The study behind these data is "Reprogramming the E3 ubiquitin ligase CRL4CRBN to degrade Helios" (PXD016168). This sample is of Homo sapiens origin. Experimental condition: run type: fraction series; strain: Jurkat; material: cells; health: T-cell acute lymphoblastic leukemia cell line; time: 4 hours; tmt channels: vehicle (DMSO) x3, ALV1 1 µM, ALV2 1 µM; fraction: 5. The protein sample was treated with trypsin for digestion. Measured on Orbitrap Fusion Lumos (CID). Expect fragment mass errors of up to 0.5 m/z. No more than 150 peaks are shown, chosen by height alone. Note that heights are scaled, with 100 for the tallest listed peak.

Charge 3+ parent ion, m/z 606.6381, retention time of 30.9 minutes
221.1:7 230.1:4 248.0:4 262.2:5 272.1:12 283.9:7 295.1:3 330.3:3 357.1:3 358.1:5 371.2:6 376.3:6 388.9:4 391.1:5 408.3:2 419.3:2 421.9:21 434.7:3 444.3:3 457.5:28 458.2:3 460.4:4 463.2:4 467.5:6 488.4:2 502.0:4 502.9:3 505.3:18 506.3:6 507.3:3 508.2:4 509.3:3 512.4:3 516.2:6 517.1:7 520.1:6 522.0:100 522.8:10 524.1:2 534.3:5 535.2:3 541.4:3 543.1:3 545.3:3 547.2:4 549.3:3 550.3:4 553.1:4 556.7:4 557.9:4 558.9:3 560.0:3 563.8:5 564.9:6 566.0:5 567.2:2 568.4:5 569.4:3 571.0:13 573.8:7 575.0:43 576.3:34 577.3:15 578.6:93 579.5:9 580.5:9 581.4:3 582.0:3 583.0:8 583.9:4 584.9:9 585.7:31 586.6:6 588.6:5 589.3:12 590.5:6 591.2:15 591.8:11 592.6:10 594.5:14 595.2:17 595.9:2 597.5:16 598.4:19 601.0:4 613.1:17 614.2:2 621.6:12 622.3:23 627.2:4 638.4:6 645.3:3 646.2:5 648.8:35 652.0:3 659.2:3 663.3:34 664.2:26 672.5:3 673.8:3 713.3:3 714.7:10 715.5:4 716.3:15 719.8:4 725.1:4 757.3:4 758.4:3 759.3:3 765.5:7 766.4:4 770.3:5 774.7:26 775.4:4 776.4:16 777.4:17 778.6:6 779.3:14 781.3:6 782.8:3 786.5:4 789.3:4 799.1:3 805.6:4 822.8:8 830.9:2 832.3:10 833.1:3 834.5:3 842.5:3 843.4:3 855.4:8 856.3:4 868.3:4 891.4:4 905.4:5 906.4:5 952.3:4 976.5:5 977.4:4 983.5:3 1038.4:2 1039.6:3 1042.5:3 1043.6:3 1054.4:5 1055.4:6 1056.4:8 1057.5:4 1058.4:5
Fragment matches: 262.2 y2 +SR, 391.1 y3 +Q[+0.9840], 505.3 y4 +N, 576.3 y5 +A, 663.3 y6 +S, 776.4 y7 +L, 905.4 y8 +E, 976.5 y9 +A, 713.3 b4, 842.5 b5 +E, 421.9 b5^2+, 457.5 b6^2+ +A, 1042.5 b7 +E, 522.0 b7^2+, 578.6 b8^2+ +L, 622.3 b9^2+ +S, 714.7 b11^2+ +AN, 779.3 b12^2+ +Q[+0.9840], 822.8 b13^2+ +S, 613.1 b9-H2O^2+, 648.8 b10-H2O^2+ or b10-NH3^2+, 506.3 y4 isotope, 577.3 y5 isotope, 977.4 y9 isotope
Suggested sequence: [+229.1629]-HQAFEAELSANQ[+0.9840]SR
Posterior probability: 70%
Alternative assignments: [+229.1629]-HQAFEAELSAN[+0.9840]QSR - 25%
These differ only in where the modification sits.
Measured neutral mass: 1816.892 Da